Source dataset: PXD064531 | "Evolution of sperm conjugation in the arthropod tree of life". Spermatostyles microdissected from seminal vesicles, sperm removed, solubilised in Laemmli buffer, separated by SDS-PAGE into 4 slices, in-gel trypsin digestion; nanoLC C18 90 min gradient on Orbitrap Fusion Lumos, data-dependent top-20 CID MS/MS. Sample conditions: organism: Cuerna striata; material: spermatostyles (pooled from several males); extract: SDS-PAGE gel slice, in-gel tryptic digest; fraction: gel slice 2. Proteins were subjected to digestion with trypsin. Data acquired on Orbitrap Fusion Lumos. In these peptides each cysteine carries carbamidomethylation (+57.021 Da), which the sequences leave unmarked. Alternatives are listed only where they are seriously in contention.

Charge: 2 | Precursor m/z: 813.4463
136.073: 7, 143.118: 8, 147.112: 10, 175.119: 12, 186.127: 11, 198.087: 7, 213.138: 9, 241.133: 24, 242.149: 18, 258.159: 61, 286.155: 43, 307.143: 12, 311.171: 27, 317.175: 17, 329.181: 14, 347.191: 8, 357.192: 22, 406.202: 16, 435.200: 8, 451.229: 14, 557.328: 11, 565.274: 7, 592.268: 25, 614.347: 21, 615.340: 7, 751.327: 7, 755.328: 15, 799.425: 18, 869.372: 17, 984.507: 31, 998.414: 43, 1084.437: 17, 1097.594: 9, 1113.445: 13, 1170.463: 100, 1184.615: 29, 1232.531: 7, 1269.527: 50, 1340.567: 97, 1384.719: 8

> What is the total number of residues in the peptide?
Peptide length = 16 residues.

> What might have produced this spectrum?
IQSISLGQGQGPIAEK
Reliability: high, 99%
Other candidates: -

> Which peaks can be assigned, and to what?
147.112 is y1, 347.191 is y3, 557.328 is y5, 614.347 is y6, 799.425 is y8, 984.507 is y10, 1097.594 is y11, 1184.615 is y12, 242.149 is b2, 329.181 is b3, 311.171 is b3-H2O
Probably mixed in: WVAVGDENYGEGSSR [z=2] - 175.119 is y1, 286.155 is b2, 357.192 is b3, 406.202 is y4, 592.268 is y6, 755.328 is y7, 869.372 is y8, 998.414 is y9, 1113.445 is y10, 1170.463 is y11, 1269.527 is y12, 1340.567 is y13